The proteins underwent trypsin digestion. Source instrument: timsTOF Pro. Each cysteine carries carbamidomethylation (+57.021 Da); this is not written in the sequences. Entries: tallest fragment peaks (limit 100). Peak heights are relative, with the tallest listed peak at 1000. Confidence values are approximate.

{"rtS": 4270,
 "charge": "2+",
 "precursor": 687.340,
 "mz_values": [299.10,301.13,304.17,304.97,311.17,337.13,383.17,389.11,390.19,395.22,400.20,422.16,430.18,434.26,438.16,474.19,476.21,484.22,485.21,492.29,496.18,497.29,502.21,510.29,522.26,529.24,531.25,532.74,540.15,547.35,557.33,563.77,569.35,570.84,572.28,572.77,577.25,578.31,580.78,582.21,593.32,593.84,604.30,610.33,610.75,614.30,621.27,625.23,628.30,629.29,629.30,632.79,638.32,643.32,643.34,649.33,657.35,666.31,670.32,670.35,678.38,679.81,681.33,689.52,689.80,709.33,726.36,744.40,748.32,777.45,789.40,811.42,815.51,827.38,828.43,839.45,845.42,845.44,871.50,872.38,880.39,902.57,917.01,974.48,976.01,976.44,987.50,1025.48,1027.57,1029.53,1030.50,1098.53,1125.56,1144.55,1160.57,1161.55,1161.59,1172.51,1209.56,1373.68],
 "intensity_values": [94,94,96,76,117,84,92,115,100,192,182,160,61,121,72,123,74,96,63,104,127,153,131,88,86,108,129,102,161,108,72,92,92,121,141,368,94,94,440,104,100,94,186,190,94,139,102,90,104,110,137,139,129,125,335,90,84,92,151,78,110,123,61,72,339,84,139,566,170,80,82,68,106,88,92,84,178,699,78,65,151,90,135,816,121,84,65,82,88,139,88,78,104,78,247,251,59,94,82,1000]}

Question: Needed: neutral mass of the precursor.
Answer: The neutral mass is 1372.665 Da, from (m/z − 1.00728) × 2.

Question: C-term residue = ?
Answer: Residue: lysine (K).

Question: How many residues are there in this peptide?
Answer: Number of residues: 11.

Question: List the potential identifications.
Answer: {"VNWETTFTFTK": "confident, 99%"}

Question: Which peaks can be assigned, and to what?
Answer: y(3) (395.22), y(5) (643.34), y(6) (744.40), y(7) (845.44), y(8) (974.48), y(9) (1160.57), y(9)++ (580.78), b(3) (400.20), b(4) (529.24), y(9)-NH3++ (572.28), y(10)-NH3++ (629.29), b(3)-NH3 (383.17), b(10)-H2O (1209.56)

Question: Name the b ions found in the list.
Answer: b3 and b4.

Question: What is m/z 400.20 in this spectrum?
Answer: m/z 400.20 is assigned as b(3), that is, the first 3 residues (VNW), charge 1+.

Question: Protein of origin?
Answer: SusC/RagA family TonB-linked outer membrane protein (BKM63_20805, A0A1J7C2A0), residues 778 to 788; it is shared, with other genes numbering 1.

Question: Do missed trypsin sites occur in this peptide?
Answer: Zero.